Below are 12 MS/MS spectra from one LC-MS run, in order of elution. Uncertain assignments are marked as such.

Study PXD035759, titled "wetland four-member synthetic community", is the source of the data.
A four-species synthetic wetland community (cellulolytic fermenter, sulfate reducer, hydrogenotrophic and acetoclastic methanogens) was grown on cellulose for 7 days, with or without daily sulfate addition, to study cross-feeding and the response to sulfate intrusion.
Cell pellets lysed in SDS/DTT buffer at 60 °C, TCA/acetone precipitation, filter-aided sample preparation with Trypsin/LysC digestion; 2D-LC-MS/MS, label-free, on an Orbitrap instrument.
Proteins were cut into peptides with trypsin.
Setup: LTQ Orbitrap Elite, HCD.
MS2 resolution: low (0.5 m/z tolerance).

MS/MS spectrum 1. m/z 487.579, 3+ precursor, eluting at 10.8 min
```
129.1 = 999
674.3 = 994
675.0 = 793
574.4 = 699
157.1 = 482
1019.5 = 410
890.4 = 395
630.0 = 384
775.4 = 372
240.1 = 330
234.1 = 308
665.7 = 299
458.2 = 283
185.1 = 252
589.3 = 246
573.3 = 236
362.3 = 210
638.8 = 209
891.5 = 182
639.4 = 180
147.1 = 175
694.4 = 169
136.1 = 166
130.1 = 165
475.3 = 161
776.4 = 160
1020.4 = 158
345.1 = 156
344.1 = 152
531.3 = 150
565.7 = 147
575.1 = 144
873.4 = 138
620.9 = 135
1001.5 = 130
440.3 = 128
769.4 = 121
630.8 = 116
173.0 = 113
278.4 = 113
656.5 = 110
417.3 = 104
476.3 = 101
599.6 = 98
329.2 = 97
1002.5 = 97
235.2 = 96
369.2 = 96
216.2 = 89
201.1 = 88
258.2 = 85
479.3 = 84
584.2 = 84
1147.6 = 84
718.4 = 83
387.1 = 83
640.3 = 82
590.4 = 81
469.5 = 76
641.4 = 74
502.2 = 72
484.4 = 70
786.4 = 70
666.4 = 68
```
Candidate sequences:
  IAEKEN[Deamidated]GENLQSK 0.65
  IAEKENGEN[Deamidated]LQSK 0.20
Matched peaks (top candidate): 129.1: y1-H2O, 147.1: y1, 157.1: a2, 185.1: b2, 216.2: y2-H2O, 234.1: y2, 362.3: y3, 458.2: y4-NH3, 475.3: y4, 574.4: y10^2, 589.3: y5, 590.4: y5 13C, 630.0: y11-H2O^2, 638.8: y11^2, 674.3: y12^2, 718.4: y6, 775.4: y7, 776.4: y7 13C, 873.4: y8-NH3, 890.4: y8, 891.5: y8 13C, 1019.5: y9, 1020.4: y9 13C, 1147.6: y10

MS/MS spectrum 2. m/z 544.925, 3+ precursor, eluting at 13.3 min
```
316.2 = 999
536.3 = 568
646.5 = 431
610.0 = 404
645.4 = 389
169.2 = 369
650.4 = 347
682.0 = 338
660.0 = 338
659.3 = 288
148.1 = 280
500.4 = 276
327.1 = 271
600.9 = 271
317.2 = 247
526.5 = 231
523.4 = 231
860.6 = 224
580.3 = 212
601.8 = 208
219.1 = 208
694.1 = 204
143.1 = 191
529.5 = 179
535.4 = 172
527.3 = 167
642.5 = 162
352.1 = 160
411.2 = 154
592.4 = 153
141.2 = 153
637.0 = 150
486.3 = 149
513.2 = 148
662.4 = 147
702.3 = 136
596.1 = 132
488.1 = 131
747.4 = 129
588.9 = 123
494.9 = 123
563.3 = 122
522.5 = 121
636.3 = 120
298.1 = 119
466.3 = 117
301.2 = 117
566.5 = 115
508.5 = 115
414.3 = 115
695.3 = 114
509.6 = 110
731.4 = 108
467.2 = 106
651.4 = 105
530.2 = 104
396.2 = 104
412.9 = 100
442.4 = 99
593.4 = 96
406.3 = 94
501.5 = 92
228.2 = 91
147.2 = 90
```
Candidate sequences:
  DVHNNPKPN[Deamidated]NSVPAE 0.50
  DVHNNPKPNN[Deamidated]SVPAE 0.45
Matched peaks (top candidate): 148.1: y1, 219.1: y2, 298.1: y3-H2O, 316.2: y3, 352.1: b3, 466.3: b4, 566.5: b10^2, 580.3: b5, 610.0: b11^2, 650.4: b12-H2O^2, 659.3: b12^2 or b6-H2O, 731.4: y7

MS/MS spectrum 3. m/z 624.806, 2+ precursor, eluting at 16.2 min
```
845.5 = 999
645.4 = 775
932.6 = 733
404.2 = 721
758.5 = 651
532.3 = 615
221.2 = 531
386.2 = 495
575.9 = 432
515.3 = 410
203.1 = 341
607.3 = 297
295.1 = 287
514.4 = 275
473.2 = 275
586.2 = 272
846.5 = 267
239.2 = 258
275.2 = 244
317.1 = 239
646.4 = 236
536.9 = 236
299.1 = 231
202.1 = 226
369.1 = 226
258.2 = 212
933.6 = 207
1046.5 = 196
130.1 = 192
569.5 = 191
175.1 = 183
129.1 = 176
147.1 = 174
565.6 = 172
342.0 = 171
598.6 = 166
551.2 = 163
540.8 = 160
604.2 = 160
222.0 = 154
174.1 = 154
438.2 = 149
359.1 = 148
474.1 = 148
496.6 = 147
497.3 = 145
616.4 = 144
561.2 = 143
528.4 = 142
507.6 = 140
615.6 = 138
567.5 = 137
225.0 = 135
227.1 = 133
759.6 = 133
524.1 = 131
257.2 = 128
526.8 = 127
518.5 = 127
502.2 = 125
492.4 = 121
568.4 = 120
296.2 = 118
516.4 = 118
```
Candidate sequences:
  DSNSSLLQQ[Deamidated]QK 0.95
Modifications: deamidation on Q9; Calculated monoisotopic mass: 1247.5994 Da; Residues whose order the peaks leave open: Q8-Q9
Matched peaks: 130.1: y1-NH3, 147.1: y1, 175.1: a2, 203.1: b2, 257.2: y2-H2O, 258.2: y2-NH3, 275.2: y2, 299.1: b3-H2O, 317.1: b3, 386.2: y3-H2O or b4-H2O, 404.2: b4 or y3, 473.2: b5-H2O, 514.4: y4-H2O, 532.3: y4, 567.5: y10^2, 586.2: b6-H2O, 604.2: b6, 645.4: y5, 646.4: y5 13C, 758.5: y6, 759.6: y6 13C, 845.5: y7, 846.5: y7 13C, 932.6: y8, 933.6: y8 13C, 1046.5: y9

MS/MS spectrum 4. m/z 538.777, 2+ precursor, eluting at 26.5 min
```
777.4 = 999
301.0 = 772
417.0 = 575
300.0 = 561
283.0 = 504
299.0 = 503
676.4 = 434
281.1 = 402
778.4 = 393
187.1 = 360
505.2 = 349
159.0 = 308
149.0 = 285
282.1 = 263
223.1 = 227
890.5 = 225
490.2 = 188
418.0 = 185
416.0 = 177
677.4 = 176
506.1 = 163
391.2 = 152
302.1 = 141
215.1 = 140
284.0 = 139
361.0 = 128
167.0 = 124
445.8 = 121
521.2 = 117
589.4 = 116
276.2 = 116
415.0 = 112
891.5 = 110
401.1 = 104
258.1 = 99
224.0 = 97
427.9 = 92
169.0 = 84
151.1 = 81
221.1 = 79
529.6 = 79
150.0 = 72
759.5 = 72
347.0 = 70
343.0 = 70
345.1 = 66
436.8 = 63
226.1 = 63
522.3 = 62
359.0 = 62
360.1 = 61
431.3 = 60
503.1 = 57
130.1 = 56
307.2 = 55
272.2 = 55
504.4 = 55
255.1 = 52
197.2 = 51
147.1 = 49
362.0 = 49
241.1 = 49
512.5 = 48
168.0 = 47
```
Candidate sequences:
  DAITSVVDQ[Deamidated]K 0.99
Modifications: deamidation on Q9; Calculated monoisotopic mass: 1075.5397 Da; Residues whose order the peaks leave open: D1-A2
Matched peaks: 130.1: y1-NH3, 147.1: y1, 159.0: a2, 169.0: b2-H2O, 187.1: b2, 258.1: y2-H2O, 272.2: a3, 276.2: y2, 300.0: b3, 391.2: y3, 401.1: b4, 436.8: y8-H2O^2, 445.8: y8^2, 490.2: y4, 589.4: y5, 676.4: y6, 677.4: y6 13C, 759.5: y7-H2O, 777.4: y7, 778.4: y7 13C, 890.5: y8, 891.5: y8 13C

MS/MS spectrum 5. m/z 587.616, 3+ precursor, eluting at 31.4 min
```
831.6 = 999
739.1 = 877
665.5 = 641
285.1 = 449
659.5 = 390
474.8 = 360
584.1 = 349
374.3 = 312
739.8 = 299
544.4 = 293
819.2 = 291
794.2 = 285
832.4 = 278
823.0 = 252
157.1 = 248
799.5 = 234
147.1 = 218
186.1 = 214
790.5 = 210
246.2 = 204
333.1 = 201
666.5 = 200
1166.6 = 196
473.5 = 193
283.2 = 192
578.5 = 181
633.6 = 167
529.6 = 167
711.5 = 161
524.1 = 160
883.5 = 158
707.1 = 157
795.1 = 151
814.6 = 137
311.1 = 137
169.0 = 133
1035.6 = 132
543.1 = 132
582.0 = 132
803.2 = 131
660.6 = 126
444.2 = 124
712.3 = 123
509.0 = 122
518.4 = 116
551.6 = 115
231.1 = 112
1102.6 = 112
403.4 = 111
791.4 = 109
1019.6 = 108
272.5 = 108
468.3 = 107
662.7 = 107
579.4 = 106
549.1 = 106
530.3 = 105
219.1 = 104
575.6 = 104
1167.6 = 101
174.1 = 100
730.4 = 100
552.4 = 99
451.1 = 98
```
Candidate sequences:
  VGQFYMDNM[Oxidation]DAVKVK 0.65
  VGQFYM[Oxidation]DNMDAVKVK 0.35
Matched peaks (top candidate): 147.1: y1, 157.1: b2, 246.2: y2, 285.1: b3, 374.3: y3, 444.2: y11^3, 473.5: y4, 518.4: y9^2, 544.4: y5, 551.6: b9^2, 584.1: y10^2, 659.5: y6, 660.6: y6 13C, 665.5: y11^2, 739.1: y12^2, 803.2: y13^2, 831.6: y14^2, 1035.6: y9, 1166.6: y10, 1167.6: y10 13C

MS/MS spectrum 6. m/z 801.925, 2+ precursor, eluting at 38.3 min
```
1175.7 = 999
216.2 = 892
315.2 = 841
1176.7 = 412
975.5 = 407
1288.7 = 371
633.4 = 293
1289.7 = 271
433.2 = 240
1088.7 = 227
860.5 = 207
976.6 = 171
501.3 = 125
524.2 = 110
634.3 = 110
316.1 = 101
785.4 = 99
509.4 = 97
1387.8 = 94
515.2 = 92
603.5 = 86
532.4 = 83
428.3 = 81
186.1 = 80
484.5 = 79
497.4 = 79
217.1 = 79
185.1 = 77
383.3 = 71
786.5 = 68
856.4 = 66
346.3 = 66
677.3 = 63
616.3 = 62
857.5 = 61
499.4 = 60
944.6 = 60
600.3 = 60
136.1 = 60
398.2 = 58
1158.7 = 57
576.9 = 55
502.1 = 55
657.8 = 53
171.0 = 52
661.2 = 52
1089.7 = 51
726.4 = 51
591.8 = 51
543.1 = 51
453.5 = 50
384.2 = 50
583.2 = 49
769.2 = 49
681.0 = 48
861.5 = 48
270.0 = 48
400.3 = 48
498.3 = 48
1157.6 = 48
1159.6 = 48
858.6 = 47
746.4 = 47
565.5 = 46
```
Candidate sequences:
  TNVISLDNITVSGNR 0.99
Modifications: none; Calculated monoisotopic mass: 1601.8373 Da; Residues whose order the peaks leave open: T1-N2, G13-R15
Matched peaks: 216.2: b2, 315.2: b3, 346.3: y3, 400.3: a4, 428.3: b4, 433.2: y4, 497.4: b5-H2O, 515.2: b5, 532.4: y5, 616.3: y6-NH3, 633.4: y6, 634.3: y6 13C, 726.4: b7-NH3, 746.4: y7, 857.5: b8, 860.5: y8, 861.5: y8 13C, 975.5: y9, 976.6: y9 13C, 1088.7: y10, 1089.7: y10 13C, 1157.6: y11-H2O, 1175.7: y11, 1176.7: y11 13C, 1288.7: y12, 1289.7: y12 13C, 1387.8: y13

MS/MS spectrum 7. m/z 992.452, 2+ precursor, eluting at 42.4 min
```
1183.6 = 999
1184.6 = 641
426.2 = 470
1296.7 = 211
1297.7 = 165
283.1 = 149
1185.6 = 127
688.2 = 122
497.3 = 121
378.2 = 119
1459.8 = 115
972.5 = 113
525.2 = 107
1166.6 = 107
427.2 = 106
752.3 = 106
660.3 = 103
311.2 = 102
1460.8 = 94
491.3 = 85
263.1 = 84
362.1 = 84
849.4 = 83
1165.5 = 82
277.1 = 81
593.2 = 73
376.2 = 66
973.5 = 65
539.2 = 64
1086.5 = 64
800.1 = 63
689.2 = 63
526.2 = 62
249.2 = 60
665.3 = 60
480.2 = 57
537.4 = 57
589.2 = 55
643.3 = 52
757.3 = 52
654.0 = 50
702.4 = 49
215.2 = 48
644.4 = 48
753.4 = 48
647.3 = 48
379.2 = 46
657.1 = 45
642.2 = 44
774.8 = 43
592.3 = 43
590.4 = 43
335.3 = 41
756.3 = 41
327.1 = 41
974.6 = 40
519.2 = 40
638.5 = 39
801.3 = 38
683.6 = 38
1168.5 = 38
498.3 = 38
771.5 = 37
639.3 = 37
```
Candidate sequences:
  YFN[Deamidated]VYLPNGYSQSDTSK 0.99
Modifications: deamidation on N3; Calculated monoisotopic mass: 1982.8898 Da; Residues whose order the peaks leave open: Y1-F2, G9-Y10, S13-D14, T15-K17
Matched peaks: 283.1: a2, 311.2: b2, 335.3: y3, 426.2: b3, 427.2: b3 13C, 497.3: a4, 519.2: y5-H2O, 525.2: b4, 537.4: y5, 592.3: y11^2, 647.3: y6-H2O, 660.3: a5, 665.3: y6, 688.2: b5, 689.2: b5 13C, 752.3: y7, 753.4: y7 13C, 972.5: y9, 973.5: y9 13C, 1086.5: y10, 1165.5: y11-H2O, 1166.6: y11-NH3, 1183.6: y11, 1184.6: y11 13C, 1296.7: y12, 1297.7: y12 13C, 1459.8: y13, 1460.8: y13 13C

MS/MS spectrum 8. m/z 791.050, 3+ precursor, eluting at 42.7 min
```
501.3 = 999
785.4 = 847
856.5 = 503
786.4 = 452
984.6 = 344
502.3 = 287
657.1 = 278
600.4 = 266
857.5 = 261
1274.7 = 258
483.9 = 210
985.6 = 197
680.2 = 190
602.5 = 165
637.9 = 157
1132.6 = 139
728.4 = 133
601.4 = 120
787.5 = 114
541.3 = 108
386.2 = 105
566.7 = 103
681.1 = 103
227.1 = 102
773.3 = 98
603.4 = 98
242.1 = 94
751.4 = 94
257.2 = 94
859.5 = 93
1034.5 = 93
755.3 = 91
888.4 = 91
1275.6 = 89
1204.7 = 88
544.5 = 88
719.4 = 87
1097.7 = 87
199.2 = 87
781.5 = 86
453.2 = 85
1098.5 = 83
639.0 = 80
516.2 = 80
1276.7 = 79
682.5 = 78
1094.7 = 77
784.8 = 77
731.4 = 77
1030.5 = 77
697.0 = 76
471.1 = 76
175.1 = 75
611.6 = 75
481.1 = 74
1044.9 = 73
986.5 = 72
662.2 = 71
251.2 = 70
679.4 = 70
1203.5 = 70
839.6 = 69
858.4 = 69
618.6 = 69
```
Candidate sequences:
  Q[Deamidated]DPEWQTM[Oxidation]VAALQAGQVPTQR 0.95
Modifications: deamidation on Q1 and oxidation on M8; Calculated monoisotopic mass: 2370.1274 Da; Residues whose order the peaks leave open: Q1-E4, W5-V9, A14-G15, P18-Q20
Matched peaks: 175.1: y1, 227.1: b2-H2O, 251.2: y4^2, 386.2: y3-H2O, 453.2: b4-H2O, 471.1: b4, 501.3: y4, 502.3: y4 13C, 600.4: y5, 601.4: y5 13C, 602.5: b10^2, 611.6: y12-H2O^2, 637.9: b11^2, 728.4: y6, 785.4: y7 or b6, 839.6: y8-NH3, 856.5: y8, 857.5: y8 13C, 984.6: y9, 985.6: y9 13C, 1097.7: y10, 1132.6: b9, 1203.5: b10, 1274.7: b11, 1275.6: b11 13C

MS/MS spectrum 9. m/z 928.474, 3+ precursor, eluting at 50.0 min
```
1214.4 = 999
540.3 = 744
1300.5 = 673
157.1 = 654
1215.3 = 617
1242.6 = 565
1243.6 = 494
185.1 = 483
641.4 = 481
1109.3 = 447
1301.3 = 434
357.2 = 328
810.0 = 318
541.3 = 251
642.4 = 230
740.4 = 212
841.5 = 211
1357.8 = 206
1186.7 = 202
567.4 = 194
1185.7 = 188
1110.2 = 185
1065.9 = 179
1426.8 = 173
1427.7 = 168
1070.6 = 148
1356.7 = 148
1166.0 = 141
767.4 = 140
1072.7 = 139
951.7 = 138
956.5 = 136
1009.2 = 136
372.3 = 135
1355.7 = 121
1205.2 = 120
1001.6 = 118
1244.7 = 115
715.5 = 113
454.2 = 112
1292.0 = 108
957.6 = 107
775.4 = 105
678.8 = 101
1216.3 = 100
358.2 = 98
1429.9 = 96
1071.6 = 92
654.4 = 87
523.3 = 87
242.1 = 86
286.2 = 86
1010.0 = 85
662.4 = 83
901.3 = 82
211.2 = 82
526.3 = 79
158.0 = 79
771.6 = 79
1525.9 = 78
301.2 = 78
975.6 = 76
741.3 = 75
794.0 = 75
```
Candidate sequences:
  AIGDPLSIDTKFVALGDNDTVTPAAD[Dehydrated]GK 0.85
Modifications: dehydration on D26; Calculated monoisotopic mass: 2782.4025 Da; Residues whose order the peaks leave open: K11-F12, P23-A24, D26-K28
Matched peaks: 157.1: a2, 185.1: b2, 242.1: b3, 301.2: y3, 357.2: b4, 358.2: b4 13C, 372.3: y4, 454.2: b5, 523.3: y6-NH3, 540.3: y6, 541.3: y6 13C, 567.4: b6, 641.4: y7, 642.4: y7 13C, 654.4: b7, 678.8: y14^2, 740.4: y8, 741.3: y8 13C, 767.4: b8, 771.6: b15^2, 810.0: y24^3, 841.5: y9, 901.3: y18^2, 951.7: y19^2, 956.5: y10, 1009.2: y20^2, 1065.9: y21^2, 1070.6: y11, 1071.6: y11 13C, 1109.3: y22^2, 1166.0: y23^2, 1185.7: y12, 1205.2: y24-H2O^2, 1214.4: y24^2, 1242.6: y13, 1243.6: y13 13C, 1300.5: y26^2, 1355.7: y14, 1356.7: y27^2, 1357.8: b13, 1426.8: y15, 1427.7: y15 13C, 1525.9: y16

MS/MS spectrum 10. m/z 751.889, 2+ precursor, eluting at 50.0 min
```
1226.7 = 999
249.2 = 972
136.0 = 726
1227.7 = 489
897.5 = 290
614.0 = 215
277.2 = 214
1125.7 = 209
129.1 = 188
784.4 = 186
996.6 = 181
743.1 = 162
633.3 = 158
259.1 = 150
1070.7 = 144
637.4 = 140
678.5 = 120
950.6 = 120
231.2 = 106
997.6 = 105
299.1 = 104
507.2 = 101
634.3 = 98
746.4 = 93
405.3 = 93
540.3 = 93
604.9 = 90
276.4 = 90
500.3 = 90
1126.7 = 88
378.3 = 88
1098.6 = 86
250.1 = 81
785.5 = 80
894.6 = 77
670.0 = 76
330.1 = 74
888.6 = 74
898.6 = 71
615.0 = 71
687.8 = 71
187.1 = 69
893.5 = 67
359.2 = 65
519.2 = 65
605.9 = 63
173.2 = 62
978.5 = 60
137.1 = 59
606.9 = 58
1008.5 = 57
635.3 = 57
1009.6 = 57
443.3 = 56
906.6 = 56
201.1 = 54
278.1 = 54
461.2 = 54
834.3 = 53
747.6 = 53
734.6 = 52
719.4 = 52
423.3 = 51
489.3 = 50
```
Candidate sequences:
  YITEVLFPIKEE with a sodium ion in place of a proton (+21.982 Da); the site is not settled 0.90
Matched peaks: 249.2: a2, 259.1: b2-H2O, 277.2: b2, 299.1: y2, 378.3: b3, 489.3: b4-H2O, 507.2: b4, 540.3: y4, 604.9: y10-H2O^2, 614.0: y10^2, 637.4: y5, 678.5: b11^2, 719.4: b6, 743.1: precursor-H2O^2, 784.4: y6, 785.5: y6 13C, 897.5: y7, 898.6: y7 13C, 978.5: y8-H2O, 996.6: y8, 997.6: y8 13C, 1125.7: y9, 1126.7: y9 13C, 1226.7: y10, 1227.7: y10 13C

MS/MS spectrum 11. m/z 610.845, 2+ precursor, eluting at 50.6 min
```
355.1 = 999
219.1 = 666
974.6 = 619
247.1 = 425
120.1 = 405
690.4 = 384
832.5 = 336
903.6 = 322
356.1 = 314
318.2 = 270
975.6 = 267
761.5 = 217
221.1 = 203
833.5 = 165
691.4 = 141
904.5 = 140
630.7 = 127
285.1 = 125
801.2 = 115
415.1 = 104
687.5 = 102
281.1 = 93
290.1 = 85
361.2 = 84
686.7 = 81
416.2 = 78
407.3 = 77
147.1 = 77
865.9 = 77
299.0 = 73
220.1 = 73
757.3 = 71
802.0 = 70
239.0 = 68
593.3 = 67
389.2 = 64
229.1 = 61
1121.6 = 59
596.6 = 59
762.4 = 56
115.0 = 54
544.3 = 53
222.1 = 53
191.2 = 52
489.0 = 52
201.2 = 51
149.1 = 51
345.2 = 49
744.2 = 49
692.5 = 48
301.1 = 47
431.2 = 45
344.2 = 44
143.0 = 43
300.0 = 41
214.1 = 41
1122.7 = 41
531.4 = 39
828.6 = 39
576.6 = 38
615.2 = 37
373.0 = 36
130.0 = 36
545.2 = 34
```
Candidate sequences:
  VFAAAAPWFLK 0.99
Modifications: none; Calculated monoisotopic mass: 1219.6754 Da; Residues whose order the peaks leave open: F9-L10
Matched peaks: 120.1: imm(F), 130.0: y1-NH3, 147.1: y1, 219.1: a2, 229.1: b2-H2O, 247.1: b2, 290.1: a3, 318.2: b3, 361.2: a4, 389.2: b4, 407.3: y3, 531.4: b6, 593.3: y4, 690.4: y5, 691.4: y5 13C, 761.5: y6, 762.4: y6 13C, 832.5: y7, 833.5: y7 13C, 903.6: y8, 904.5: y8 13C, 974.6: y9, 975.6: y9 13C, 1121.6: y10, 1122.7: y10 13C

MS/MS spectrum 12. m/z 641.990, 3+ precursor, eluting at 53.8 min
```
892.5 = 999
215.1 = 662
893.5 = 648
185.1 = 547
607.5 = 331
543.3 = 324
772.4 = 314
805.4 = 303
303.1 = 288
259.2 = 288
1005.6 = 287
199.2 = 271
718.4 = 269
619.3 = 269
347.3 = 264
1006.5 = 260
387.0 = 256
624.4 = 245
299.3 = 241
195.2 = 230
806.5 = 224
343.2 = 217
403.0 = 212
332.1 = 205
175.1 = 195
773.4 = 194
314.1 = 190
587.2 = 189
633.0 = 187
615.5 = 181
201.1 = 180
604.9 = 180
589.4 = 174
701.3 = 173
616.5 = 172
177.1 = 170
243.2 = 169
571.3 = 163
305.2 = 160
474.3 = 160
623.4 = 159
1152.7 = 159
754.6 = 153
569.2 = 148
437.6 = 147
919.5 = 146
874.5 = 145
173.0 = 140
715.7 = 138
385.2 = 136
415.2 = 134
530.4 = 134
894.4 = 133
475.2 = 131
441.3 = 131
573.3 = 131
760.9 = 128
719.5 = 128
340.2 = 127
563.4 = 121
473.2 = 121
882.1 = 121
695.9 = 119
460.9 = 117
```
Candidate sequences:
  N[Deamidated]SEAALNAFISSVEETLK 0.98
Modifications: deamidation on N1; Calculated monoisotopic mass: 1922.9473 Da; Residues whose order the peaks leave open: N1-E3, E14-K18
Matched peaks: 175.1: a2, 185.1: b2-H2O, 243.2: y2-NH3, 314.1: b3-H2O, 332.1: b3, 343.2: y3-H2O, 474.3: b5, 587.2: b6, 619.3: y5, 701.3: b7, 718.4: y6, 719.5: y6 13C, 772.4: b8, 773.4: b8 13C, 805.4: y7, 892.5: y8, 893.5: y8 13C, 919.5: b9, 1005.6: y9, 1152.7: y10